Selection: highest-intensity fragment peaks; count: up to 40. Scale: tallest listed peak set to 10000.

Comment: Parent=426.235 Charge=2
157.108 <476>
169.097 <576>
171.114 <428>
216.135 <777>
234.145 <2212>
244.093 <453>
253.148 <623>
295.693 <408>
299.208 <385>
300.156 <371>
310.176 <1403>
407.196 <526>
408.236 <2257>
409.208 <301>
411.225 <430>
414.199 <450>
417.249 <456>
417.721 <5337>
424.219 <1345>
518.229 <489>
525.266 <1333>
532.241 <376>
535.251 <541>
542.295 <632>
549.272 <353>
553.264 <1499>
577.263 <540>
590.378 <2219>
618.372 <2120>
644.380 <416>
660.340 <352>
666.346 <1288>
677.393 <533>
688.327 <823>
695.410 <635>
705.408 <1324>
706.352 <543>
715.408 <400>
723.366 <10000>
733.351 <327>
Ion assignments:
169.097  b2-NH3+
171.114  int GI
244.093  int EN
299.208  b3+
300.156  int GIE
310.176  y2+
407.196  y3-NH3+
411.225  b4-NH3+
414.199  int GIEN
417.721  parent-NH3++
424.219  y3+
525.266  b5-NH3+
535.251  y4-H2O+
542.295  b5+
553.264  y4+
666.346  y5+
688.327  b6-NH3+
723.366  y6+
Candidates, best first:
1. KGIENYK: 0.99
PTMs: none | Molecular formula: C38H62N10O12 | Theoretical neutral mass: 850.4549 Da | Share of listed intensity explained: 61% | Backbone bonds with an ion: 5 of 6 | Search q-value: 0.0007 | Species: Aquifex aeolicus | Stretches of unproven order: Y6-K7

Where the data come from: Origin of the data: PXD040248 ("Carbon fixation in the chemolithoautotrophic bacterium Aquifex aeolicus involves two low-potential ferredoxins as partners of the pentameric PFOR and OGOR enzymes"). Source species: Aquifex aeolicus. Recorded for this sample: strain: VF5; material: cells; medium: SME mineral medium with thiosulfate under H2/CO2; time: late exponential phase; extract: total protein extract (5% SDS), S-Trap digestion. Enzyme used for proteolysis: trypsin. Measured on Q Exactive (HCD).